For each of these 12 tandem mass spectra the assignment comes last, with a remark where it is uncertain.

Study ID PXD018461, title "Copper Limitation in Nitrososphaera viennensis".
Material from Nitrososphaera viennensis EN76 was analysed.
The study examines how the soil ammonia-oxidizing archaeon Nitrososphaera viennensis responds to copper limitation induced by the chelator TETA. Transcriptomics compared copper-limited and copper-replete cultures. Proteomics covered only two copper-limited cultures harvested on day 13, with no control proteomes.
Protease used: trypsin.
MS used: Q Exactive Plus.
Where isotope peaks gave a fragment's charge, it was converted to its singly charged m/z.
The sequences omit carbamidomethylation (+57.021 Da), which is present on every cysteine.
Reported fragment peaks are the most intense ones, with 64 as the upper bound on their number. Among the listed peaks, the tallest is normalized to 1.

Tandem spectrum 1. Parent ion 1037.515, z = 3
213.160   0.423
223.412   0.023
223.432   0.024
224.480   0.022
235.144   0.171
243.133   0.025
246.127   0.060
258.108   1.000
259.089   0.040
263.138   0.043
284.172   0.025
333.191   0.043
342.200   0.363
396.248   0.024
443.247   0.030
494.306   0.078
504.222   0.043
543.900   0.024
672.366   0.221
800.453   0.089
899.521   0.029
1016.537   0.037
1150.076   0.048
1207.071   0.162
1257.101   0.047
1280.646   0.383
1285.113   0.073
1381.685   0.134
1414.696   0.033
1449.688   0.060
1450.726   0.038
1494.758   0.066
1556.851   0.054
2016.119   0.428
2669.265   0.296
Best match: VLEVTGVDMIDESEVLTPADEERHIWK, 0.90
Calculated monoisotopic mass: 3109.5278 Da | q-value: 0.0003 | Neutral mass: 3109.523 Da | Stretches of unproven order: V1-L2, V4-T5, G6-V7, D8-V15, P18-I25, W26-K27
Fragment annotation:
213.160   0.423 (b(2))
223.412   0.023 (none)
223.432   0.024 (none)
224.480   0.022 (none)
235.144   0.171 (none)
243.133   0.025 (none)
246.127   0.060 (none)
258.108   1.000 (none)
259.089   0.040 (none)
263.138   0.043 (none)
284.172   0.025 (none)
333.191   0.043 (y(2))
342.200   0.363 (b(3))
396.248   0.024 (none)
443.247   0.030 (internal-LEVT)
494.306   0.078 (none)
504.222   0.043 (none)
543.900   0.024 (none)
672.366   0.221 (none)
800.453   0.089 (none)
899.521   0.029 (none)
1016.537   0.037 (none)
1150.076   0.048 (none)
1207.071   0.162 (y(20)++)
1257.101   0.047 (none)
1280.646   0.383 (y(10))
1285.113   0.073 (y(22)++)
1381.685   0.134 (y(11))
1414.696   0.033 (none)
1449.688   0.060 (y(25)++)
1450.726   0.038 (none)
1494.758   0.066 (y(12))
1556.851   0.054 (none)
2016.119   0.428 (none)
2669.265   0.296 (none)

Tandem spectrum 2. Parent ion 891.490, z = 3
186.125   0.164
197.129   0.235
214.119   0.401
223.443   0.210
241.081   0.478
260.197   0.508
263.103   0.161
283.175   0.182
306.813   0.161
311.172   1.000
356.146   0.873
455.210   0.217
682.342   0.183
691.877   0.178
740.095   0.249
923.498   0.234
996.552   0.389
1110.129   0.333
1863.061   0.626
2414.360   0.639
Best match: [Acetyl]-SEPVNIQHIFSILADRHSVNILK, 0.90
Calculated monoisotopic mass: 2671.4446 Da | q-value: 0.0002 | Neutral mass: 2671.448 Da | Stretches of unproven order: S1-E2, N5-I6, H8-I21, L22-K23
Fragment annotation:
186.125   0.164 (internal-VN-CO)
197.129   0.235 (internal-PV)
214.119   0.401 (internal-VN)
223.443   0.210 (none)
241.081   0.478 (b(2)-H2O)
260.197   0.508 (y(2))
263.103   0.161 (none)
283.175   0.182 (none)
306.813   0.161 (none)
311.172   1.000 (internal-PVN)
356.146   0.873 (b(3))
455.210   0.217 (b(4))
682.342   0.183 (b(6))
691.877   0.178 (none)
740.095   0.249 (none)
923.498   0.234 (none)
996.552   0.389 (none)
1110.129   0.333 (none)
1863.061   0.626 (y(16))
2414.360   0.639 (y(21))

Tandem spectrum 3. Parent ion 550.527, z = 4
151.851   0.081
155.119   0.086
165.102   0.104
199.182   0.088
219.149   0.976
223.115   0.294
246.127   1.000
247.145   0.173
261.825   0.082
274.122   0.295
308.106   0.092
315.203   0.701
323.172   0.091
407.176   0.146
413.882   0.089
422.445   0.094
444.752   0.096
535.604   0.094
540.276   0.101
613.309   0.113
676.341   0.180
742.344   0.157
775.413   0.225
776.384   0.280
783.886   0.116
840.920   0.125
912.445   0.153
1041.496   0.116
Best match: VFCILDAPNKEAVENSHQK, 0.90
Calculated monoisotopic mass: 2198.0790 Da | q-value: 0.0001 | Neutral mass: 2198.079 Da | Stretches of unproven order: V1-F2, D6-K10, A12-V13, N15-K19
Fragment annotation:
151.851   0.081 (none)
155.119   0.086 (none)
165.102   0.104 (none)
199.182   0.088 (none)
219.149   0.976 (a(2))
223.115   0.294 (none)
246.127   1.000 (none)
247.145   0.173 (b(2))
261.825   0.082 (none)
274.122   0.295 (none)
308.106   0.092 (none)
315.203   0.701 (none)
323.172   0.091 (none)
407.176   0.146 (b(3))
413.882   0.089 (none)
422.445   0.094 (none)
444.752   0.096 (none)
535.604   0.094 (none)
540.276   0.101 (internal-PNKEA)
613.309   0.113 (y(5))
676.341   0.180 (none)
742.344   0.157 (y(6))
775.413   0.225 (none)
776.384   0.280 (none)
783.886   0.116 (y(14)++)
840.920   0.125 (none)
912.445   0.153 (y(8))
1041.496   0.116 (y(9))

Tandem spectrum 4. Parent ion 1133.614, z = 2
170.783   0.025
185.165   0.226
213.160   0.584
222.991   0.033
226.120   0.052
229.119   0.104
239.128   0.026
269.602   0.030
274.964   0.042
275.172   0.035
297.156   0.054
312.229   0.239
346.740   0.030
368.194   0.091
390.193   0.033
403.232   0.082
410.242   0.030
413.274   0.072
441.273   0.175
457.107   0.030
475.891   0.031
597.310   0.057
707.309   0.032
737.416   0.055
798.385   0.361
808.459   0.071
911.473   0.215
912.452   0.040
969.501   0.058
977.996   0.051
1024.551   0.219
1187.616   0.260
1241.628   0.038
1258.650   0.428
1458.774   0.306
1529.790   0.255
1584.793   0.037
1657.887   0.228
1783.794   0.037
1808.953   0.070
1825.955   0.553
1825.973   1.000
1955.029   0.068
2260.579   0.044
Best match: LVVEPAGAASLAYLLSNGHQAGK, 0.99
Calculated monoisotopic mass: 2265.2117 Da | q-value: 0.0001 | Neutral mass: 2265.213 Da | Stretches of unproven order: L1-V2, P5-A6, G7-A8, S10-L11, S16-N17, G18-H19, A21-K23
Fragment annotation:
170.783   0.025 (none)
185.165   0.226 (a(2))
213.160   0.584 (b(2))
222.991   0.033 (none)
226.120   0.052 (internal-PAG)
229.119   0.104 (internal-VE)
239.128   0.026 (none)
269.602   0.030 (none)
274.964   0.042 (none)
275.172   0.035 (y(3))
297.156   0.054 (internal-PAGA)
312.229   0.239 (b(3))
346.740   0.030 (none)
368.194   0.091 (internal-PAGAA)
390.193   0.033 (none)
403.232   0.082 (y(4))
410.242   0.030 (none)
413.274   0.072 (a(4))
441.273   0.175 (b(4))
457.107   0.030 (none)
475.891   0.031 (none)
597.310   0.057 (y(6))
707.309   0.032 (none)
737.416   0.055 (b(8))
798.385   0.361 (y(8))
808.459   0.071 (b(9))
911.473   0.215 (y(9))
912.452   0.040 (none)
969.501   0.058 (y(20)-NH3++)
977.996   0.051 (y(20)++)
1024.551   0.219 (y(10))
1187.616   0.260 (y(11))
1241.628   0.038 (y(12)-NH3)
1258.650   0.428 (y(12))
1458.774   0.306 (y(14))
1529.790   0.255 (y(15))
1584.793   0.037 (none)
1657.887   0.228 (y(17))
1783.794   0.037 (none)
1808.953   0.070 (y(19)-NH3)
1825.955   0.553 (y(19))
1825.973   1.000 (none)
1955.029   0.068 (y(20))
2260.579   0.044 (none)

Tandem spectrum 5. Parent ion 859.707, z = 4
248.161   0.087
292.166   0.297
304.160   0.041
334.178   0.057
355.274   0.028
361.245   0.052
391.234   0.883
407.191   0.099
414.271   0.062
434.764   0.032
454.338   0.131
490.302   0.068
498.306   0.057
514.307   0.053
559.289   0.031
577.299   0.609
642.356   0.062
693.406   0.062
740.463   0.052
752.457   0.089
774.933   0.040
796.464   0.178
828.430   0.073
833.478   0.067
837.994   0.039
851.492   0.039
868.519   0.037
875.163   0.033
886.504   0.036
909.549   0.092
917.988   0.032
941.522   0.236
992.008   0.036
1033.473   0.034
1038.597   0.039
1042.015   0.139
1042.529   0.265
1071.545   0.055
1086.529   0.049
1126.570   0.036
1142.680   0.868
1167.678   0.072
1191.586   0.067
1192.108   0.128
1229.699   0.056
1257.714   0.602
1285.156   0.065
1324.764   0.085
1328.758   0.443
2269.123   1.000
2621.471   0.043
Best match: IIKVTGQQWLWTFEHEDGTKEIGQLHLTK, 0.99
Calculated monoisotopic mass: 3434.7987 Da | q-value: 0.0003 | Neutral mass: 3434.799 Da | Stretches of unproven order: I1-K3, T5-Q7, T12-D17, G18-K20, G23-L25, T28-K29
Fragment annotation:
248.161   0.087 (y(2))
292.166   0.297 (none)
304.160   0.041 (none)
334.178   0.057 (none)
355.274   0.028 (b(3))
361.245   0.052 (y(3))
391.234   0.883 (none)
407.191   0.099 (none)
414.271   0.062 (none)
434.764   0.032 (b(8)++)
454.338   0.131 (b(4))
490.302   0.068 (none)
498.306   0.057 (y(4))
514.307   0.053 (none)
559.289   0.031 (none)
577.299   0.609 (none)
642.356   0.062 (none)
693.406   0.062 (none)
740.463   0.052 (b(7))
752.457   0.089 (none)
774.933   0.040 (none)
796.464   0.178 (y(7))
828.430   0.073 (none)
833.478   0.067 (none)
837.994   0.039 (none)
851.492   0.039 (b(8)-NH3)
868.519   0.037 (b(8))
875.163   0.033 (none)
886.504   0.036 (none)
909.549   0.092 (y(8))
917.988   0.032 (none)
941.522   0.236 (none)
992.008   0.036 (none)
1033.473   0.034 (none)
1038.597   0.039 (y(9))
1042.015   0.139 (y(18)++)
1042.529   0.265 (none)
1071.545   0.055 (none)
1086.529   0.049 (none)
1126.570   0.036 (b(19)-H2O++)
1142.680   0.868 (none)
1167.678   0.072 (b(10))
1191.586   0.067 (y(20)++)
1192.108   0.128 (none)
1229.699   0.056 (none)
1257.714   0.602 (none)
1285.156   0.065 (none)
1324.764   0.085 (y(12))
1328.758   0.443 (none)
2269.123   1.000 (y(19))
2621.471   0.043 (none)

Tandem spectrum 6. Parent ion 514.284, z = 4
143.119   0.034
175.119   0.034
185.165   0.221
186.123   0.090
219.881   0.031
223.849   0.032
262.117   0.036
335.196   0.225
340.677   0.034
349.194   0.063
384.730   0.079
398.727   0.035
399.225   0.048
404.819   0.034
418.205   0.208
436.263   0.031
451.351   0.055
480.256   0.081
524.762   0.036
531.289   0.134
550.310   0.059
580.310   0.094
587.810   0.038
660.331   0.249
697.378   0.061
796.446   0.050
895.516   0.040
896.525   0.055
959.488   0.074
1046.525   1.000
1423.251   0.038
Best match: KGIHNFVVISGGGKELGGER, 0.99
Calculated monoisotopic mass: 2053.1069 Da | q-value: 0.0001 | Neutral mass: 2053.107 Da | Stretches of unproven order: K1-G2, I3-H4, G11-K14, G17-E19
Fragment annotation:
143.119   0.034 (none)
175.119   0.034 (y(1))
185.165   0.221 (none)
186.123   0.090 (b(2))
219.881   0.031 (none)
223.849   0.032 (none)
262.117   0.036 (internal-NF)
335.196   0.225 (none)
340.677   0.034 (b(6)-NH3++)
349.194   0.063 (b(6)++)
384.730   0.079 (none)
398.727   0.035 (b(7)++)
399.225   0.048 (none)
404.819   0.034 (none)
418.205   0.208 (y(4))
436.263   0.031 (b(4))
451.351   0.055 (none)
480.256   0.081 (none)
524.762   0.036 (none)
531.289   0.134 (y(5))
550.310   0.059 (b(5))
580.310   0.094 (y(12)++)
587.810   0.038 (none)
660.331   0.249 (y(6))
697.378   0.061 (b(6))
796.446   0.050 (b(7))
895.516   0.040 (b(8))
896.525   0.055 (none)
959.488   0.074 (y(10))
1046.525   1.000 (y(11))
1423.251   0.038 (none)

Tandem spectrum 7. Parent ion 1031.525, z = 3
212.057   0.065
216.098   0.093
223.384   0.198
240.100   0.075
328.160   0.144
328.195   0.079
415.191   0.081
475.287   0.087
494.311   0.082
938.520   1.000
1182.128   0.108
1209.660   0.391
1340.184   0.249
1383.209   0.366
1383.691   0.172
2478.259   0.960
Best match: AQQSSIDCEVVPTERGSELLATFVSQIK, 0.60
Neutral mass: 3091.553 Da
Fragment annotation:
212.057   0.065 (none)
216.098   0.093 (internal-QS)
223.384   0.198 (none)
240.100   0.075 (none)
328.160   0.144 (b(3))
328.195   0.079 (none)
415.191   0.081 (b(4))
475.287   0.087 (y(4))
494.311   0.082 (none)
938.520   1.000 (y(17)++)
1182.128   0.108 (y(21)++)
1209.660   0.391 (none)
1340.184   0.249 (none)
1383.209   0.366 (y(25)++)
1383.691   0.172 (none)
2478.259   0.960 (y(22))

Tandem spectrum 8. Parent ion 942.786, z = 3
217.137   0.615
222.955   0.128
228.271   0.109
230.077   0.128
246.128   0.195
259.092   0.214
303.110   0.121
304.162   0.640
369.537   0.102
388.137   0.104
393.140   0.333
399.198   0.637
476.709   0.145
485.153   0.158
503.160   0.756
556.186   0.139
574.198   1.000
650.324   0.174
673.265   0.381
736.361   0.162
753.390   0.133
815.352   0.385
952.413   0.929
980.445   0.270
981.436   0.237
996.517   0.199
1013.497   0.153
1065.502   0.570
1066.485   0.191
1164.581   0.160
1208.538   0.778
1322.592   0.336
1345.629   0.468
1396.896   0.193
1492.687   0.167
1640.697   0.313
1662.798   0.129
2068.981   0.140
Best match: [Acetyl]-SEEDAVKFSSAEVQLVLHATEDHDK, 0.99
Calculated monoisotopic mass: 2825.3355 Da | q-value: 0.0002 | Neutral mass: 2825.336 Da | Stretches of unproven order: S1-E2, F8-E12, V13-L15, A19-D22, H23-K25
Fragment annotation:
217.137   0.615 (none)
222.955   0.128 (none)
228.271   0.109 (none)
230.077   0.128 (none)
246.128   0.195 (none)
259.092   0.214 (b(2))
303.110   0.121 (none)
304.162   0.640 (none)
369.537   0.102 (none)
388.137   0.104 (b(3))
393.140   0.333 (none)
399.198   0.637 (y(3))
476.709   0.145 (y(8)++)
485.153   0.158 (b(4)-H2O)
503.160   0.756 (b(4))
556.186   0.139 (b(5)-H2O)
574.198   1.000 (b(5))
650.324   0.174 (none)
673.265   0.381 (b(6))
736.361   0.162 (none)
753.390   0.133 (none)
815.352   0.385 (y(7))
952.413   0.929 (y(8))
980.445   0.270 (none)
981.436   0.237 (none)
996.517   0.199 (none)
1013.497   0.153 (y(18)++)
1065.502   0.570 (y(9))
1066.485   0.191 (none)
1164.581   0.160 (y(10))
1208.538   0.778 (none)
1322.592   0.336 (b(12))
1345.629   0.468 (none)
1396.896   0.193 (none)
1492.687   0.167 (none)
1640.697   0.313 (none)
1662.798   0.129 (b(15))
2068.981   0.140 (none)

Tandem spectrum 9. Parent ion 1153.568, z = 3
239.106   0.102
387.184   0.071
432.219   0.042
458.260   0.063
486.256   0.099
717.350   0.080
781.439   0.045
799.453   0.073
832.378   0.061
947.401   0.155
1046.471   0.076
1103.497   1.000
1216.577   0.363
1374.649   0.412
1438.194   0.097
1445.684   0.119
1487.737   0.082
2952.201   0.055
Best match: VASDLVTLVDSGRSDIAENAAGTIGVDDEGVEAGR, 0.90
Calculated monoisotopic mass: 3457.6809 Da | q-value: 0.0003 | Neutral mass: 3457.682 Da | Stretches of unproven order: V1-L5, V6-L8, V9-A20, G22-T23, E29-V31, E32-R35
Fragment annotation:
239.106   0.102 (none)
387.184   0.071 (internal-ASDL)
432.219   0.042 (y(4))
458.260   0.063 (a(5))
486.256   0.099 (b(5))
717.350   0.080 (y(7))
781.439   0.045 (b(8)-H2O)
799.453   0.073 (b(8))
832.378   0.061 (y(8))
947.401   0.155 (y(9))
1046.471   0.076 (y(10))
1103.497   1.000 (y(11))
1216.577   0.363 (y(12))
1374.649   0.412 (y(14))
1438.194   0.097 (none)
1445.684   0.119 (y(15))
1487.737   0.082 (none)
2952.201   0.055 (none)

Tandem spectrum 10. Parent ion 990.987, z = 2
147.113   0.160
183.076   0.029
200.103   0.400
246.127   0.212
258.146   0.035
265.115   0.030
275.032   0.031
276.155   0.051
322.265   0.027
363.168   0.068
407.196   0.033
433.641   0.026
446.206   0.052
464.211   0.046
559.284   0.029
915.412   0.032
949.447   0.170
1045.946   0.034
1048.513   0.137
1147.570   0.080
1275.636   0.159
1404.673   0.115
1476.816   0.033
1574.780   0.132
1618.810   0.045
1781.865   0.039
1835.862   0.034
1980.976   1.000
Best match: AQYTLEQVVARAEDMEK, 0.99
Calculated monoisotopic mass: 1979.9622 Da | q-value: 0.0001 | Neutral mass: 1979.959 Da | Stretches of unproven order: A1-Q2, A10-D14
Fragment annotation:
147.113   0.160 (y(1))
183.076   0.029 (b(2)-NH3)
200.103   0.400 (b(2))
246.127   0.212 (none)
258.146   0.035 (y(2)-H2O)
265.115   0.030 (none)
275.032   0.031 (none)
276.155   0.051 (y(2))
322.265   0.027 (none)
363.168   0.068 (b(3))
407.196   0.033 (y(3))
433.641   0.026 (none)
446.206   0.052 (b(4)-H2O)
464.211   0.046 (b(4))
559.284   0.029 (b(5)-H2O)
915.412   0.032 (none)
949.447   0.170 (y(8))
1045.946   0.034 (none)
1048.513   0.137 (y(9))
1147.570   0.080 (y(10))
1275.636   0.159 (y(11))
1404.673   0.115 (y(12))
1476.816   0.033 (none)
1574.780   0.132 (b(14))
1618.810   0.045 (y(14))
1781.865   0.039 (y(15))
1835.862   0.034 (none)
1980.976   1.000 (parent)

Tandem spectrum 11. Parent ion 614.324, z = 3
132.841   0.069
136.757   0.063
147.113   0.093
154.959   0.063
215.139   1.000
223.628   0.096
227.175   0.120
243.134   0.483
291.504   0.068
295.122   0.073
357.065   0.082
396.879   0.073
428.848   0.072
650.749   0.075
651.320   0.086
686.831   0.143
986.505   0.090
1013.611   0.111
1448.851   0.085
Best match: EIILASNNDMASHAVKK, 0.90
Calculated monoisotopic mass: 1839.9513 Da | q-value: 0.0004 | Neutral mass: 1839.950 Da | Stretches of unproven order: E1-I2, S6-N8, D9-K16
Fragment annotation:
132.841   0.069 (none)
136.757   0.063 (none)
147.113   0.093 (y(1))
154.959   0.063 (none)
215.139   1.000 (a(2))
223.628   0.096 (none)
227.175   0.120 (internal-II)
243.134   0.483 (b(2))
291.504   0.068 (none)
295.122   0.073 (none)
357.065   0.082 (none)
396.879   0.073 (none)
428.848   0.072 (none)
650.749   0.075 (none)
651.320   0.086 (y(12)++)
686.831   0.143 (y(13)++)
986.505   0.090 (y(9))
1013.611   0.111 (none)
1448.851   0.085 (none)

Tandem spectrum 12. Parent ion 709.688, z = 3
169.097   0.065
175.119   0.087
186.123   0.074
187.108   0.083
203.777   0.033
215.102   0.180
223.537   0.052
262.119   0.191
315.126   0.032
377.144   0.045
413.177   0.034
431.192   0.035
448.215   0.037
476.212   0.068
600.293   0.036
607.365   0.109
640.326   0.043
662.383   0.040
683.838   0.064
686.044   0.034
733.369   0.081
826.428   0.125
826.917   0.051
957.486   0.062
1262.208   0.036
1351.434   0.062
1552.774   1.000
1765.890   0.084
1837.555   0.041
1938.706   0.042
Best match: VDFNVSVSNGTVGEDYRIR, 0.99
Calculated monoisotopic mass: 2126.0392 Da | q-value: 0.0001 | Neutral mass: 2126.042 Da | Stretches of unproven order: V1-D2, N9-D15, Y16-I18
Fragment annotation:
169.097   0.065 (none)
175.119   0.087 (y(1))
186.123   0.074 (none)
187.108   0.083 (a(2))
203.777   0.033 (none)
215.102   0.180 (b(2))
223.537   0.052 (none)
262.119   0.191 (internal-FN)
315.126   0.032 (none)
377.144   0.045 (internal-DFN)
413.177   0.034 (none)
431.192   0.035 (none)
448.215   0.037 (a(4))
476.212   0.068 (b(4))
600.293   0.036 (none)
607.365   0.109 (y(4))
640.326   0.043 (y(11)++)
662.383   0.040 (none)
683.838   0.064 (y(12)++)
686.044   0.034 (none)
733.369   0.081 (y(13)++)
826.428   0.125 (y(15)++)
826.917   0.051 (none)
957.486   0.062 (none)
1262.208   0.036 (none)
1351.434   0.062 (none)
1552.774   1.000 (y(14))
1765.890   0.084 (y(16))
1837.555   0.041 (none)
1938.706   0.042 (none)